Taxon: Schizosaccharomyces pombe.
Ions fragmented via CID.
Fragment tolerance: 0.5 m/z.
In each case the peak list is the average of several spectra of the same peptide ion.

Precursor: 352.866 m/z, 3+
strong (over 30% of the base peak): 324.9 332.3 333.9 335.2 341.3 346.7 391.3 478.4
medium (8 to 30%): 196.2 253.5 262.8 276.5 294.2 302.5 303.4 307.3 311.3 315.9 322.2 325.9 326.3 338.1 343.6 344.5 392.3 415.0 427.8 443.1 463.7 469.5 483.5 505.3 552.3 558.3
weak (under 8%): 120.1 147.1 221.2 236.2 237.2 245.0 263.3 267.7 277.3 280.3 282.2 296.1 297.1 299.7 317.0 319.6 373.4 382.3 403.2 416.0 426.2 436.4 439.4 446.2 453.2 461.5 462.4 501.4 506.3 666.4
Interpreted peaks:
120.1,Imm-F
147.1,y1
196.2,y3++
253.5,y4++
294.2,y2
322.2,b3-H2O
324.9,b6-H2O++
333.9,b6++
382.3,b7++
391.3,y3
392.3,y3 isotope
427.8,y7++
439.4,b4
478.4,y8++
505.3,y4
506.3,y4 isotope
552.3,b5
666.4,b6
Ranking:
1) TTHVLNPFK 0.99
Mods: none
Formula: C49H77N13O13
Monoisotopic mass: 1055.5764 Da
Matched intensity: 35%
Bonds covered: 7 of 8
Organism: Schizosaccharomyces pombe